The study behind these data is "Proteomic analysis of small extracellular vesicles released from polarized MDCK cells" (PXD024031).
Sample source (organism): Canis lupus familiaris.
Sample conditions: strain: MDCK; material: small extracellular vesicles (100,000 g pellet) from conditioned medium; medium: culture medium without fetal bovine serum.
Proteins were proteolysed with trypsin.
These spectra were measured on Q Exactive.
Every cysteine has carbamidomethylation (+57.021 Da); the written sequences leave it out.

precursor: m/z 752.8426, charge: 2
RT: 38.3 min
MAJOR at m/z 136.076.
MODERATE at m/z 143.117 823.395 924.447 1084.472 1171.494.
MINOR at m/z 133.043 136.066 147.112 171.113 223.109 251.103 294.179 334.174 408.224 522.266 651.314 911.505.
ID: GLYSCTATENNFK
Posterior probability: 99%
Modifications: only the fixed ones; Elemental formula: C64H97N17O23S; Precursor mass error: +2.8 ppm; Matched intensity: 97%; Backbone bonds with an ion: 10 of 12; Taxon: Canis lupus; Observed mass: 1503.671 Da
Fragment annotation:
m/z 136.076: imm(Y)
m/z 823.395: y7
m/z 924.447: y8
m/z 1171.494: y10
m/z 143.117: a2
m/z 1084.472: y9
m/z 334.174: b3
m/z 522.266: y4
m/z 223.109: int. YS-CO
m/z 171.113: b2
m/z 651.314: y5
m/z 408.224: y3
m/z 251.103: int. YS
m/z 294.179: y2
m/z 147.112: y1
m/z 133.043: imm(C(cam))